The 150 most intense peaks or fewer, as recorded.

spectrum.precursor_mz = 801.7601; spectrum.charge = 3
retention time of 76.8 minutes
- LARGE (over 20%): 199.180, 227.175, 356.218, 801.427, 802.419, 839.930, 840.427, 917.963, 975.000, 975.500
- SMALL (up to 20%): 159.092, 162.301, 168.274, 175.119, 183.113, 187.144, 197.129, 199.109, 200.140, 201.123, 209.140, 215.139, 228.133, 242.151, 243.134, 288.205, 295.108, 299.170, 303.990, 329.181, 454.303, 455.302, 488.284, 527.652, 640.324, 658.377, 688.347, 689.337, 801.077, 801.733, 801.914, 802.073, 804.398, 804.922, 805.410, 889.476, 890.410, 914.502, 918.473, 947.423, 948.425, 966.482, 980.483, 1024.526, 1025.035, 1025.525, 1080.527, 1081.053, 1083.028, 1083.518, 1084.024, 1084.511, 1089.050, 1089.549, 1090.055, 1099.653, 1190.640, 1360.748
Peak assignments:
175.12 y_1 +R
288.21 y_2 +L
488.28 y_4 +EA
658.38 y_6 +AV
914.50 y_8 +QQ
804.40 y_14++
839.93 y_15++ +A
889.48 y_16++ +V
917.96 y_17++ +G
975.00 y_18++ +N
1024.53 y_19++ +V
1089.05 y_20++ +E
227.18 b_2 +LL
356.22 b_3 +E
966.48 y_18-NH3++
1080.53 y_20-NH3++
199.18 a_2
215.14 int(LE-CO)
228.13 int(GVA)
242.15 int(LQ)
243.13 int(LE)
299.17 int(QAV)
840.43 y_15++ isotope
918.47 y_17++ isotope
975.50 y_18++ isotope
1025.04 y_19++ isotope
1089.55 y_20++ isotope
1090.06 y_20++ 2nd isotope
Proposed peptides:
  LLEVNGVALQDAEHQQAVEALR (99%)
Chemical formula: C103H171N31O35
Intensity explained: 47%
Bond coverage: 12 of 21
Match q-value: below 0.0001
Organism: Bos taurus
Precursor neutral mass: 2402.258 Da

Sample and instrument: The material is from Bos taurus. Sample conditions: material: hypothalamic arcuate nucleus. Proteins were proteolysed with trypsin. Spectra were acquired by HCD fragmentation; the instrument was Q Exactive HF.